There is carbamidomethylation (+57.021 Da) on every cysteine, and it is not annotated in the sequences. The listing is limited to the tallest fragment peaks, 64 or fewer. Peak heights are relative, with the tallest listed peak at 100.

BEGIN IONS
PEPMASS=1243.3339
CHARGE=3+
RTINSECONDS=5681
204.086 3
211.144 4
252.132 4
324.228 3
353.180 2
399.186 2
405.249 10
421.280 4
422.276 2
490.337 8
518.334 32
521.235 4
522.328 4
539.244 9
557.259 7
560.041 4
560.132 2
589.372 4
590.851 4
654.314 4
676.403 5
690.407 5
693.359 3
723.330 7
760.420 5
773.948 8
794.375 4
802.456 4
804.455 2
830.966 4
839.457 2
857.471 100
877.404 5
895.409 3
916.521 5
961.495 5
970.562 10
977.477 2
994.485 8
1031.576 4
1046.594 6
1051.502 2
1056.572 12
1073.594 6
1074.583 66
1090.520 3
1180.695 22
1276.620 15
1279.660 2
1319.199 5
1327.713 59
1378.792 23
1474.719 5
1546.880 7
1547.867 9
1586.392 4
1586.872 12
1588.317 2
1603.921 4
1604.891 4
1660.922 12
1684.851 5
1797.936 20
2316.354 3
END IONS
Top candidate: ASPATQ[+0.9840]PPPLLPPSATGPDATVGGPAPTPLLPPSATASVK
P(correct): 90%
Modifications: deamidation on Q6 | Molecular formula: C168H271N41O54 | Precursor mass error: +2.1 ppm | Explained intensity: 74% | From protein: KH domain-containing, RNA-binding, signal transduction-associated protein 1 (KHDRBS1, Q07666) | Observed mass: 3726.980 Da | Order not fixed by the main ion series: A1-Q6, P8-L10, P12-V22, P25-A26, P27-T28, P29-L30, P33-K40
Peak assignments: [(211.144, "int(PL)"), (324.228, "int(PLL)"), (353.180, "int(PPSA)"), (399.186, "int(PATQ[+0.9840])"), (405.249, "int(PPPL)"), (421.280, "int(PPLL)"), (518.334, "int(PPPLL)"), (522.328, "int(PTPLL)"), (539.244, "b6-H2O"), (557.259, "b6"), (590.851, "y12^2"), (654.314, "b7"), (760.420, "y8"), (773.948, "y16^2"), (802.456, "y17^2"), (830.966, "y18^2"), (839.457, "y9-H2O"), (857.471, "y9"), (961.495, "b10"), (970.562, "y10"), (1046.594, "a11"), (1056.572, "b11-H2O"), (1074.583, "b11"), (1180.695, "y12"), (1319.199, "y29-NH3^2"), (1327.713, "y29^2"), (1378.792, "y14"), (1546.880, "y16"), (1586.392, "y34^2"), (1586.872, "y17-NH3"), (1603.921, "y17"), (1660.922, "y18")]

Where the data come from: Source organism: Homo sapiens. Sample conditions: strain: NB4; material: cells; medium: RPMI-1640; method: label-free nanoLC-MS/MS, Q Exactive, Top10 HCD. The digesting enzyme was trypsin. Ions fragmented via HCD.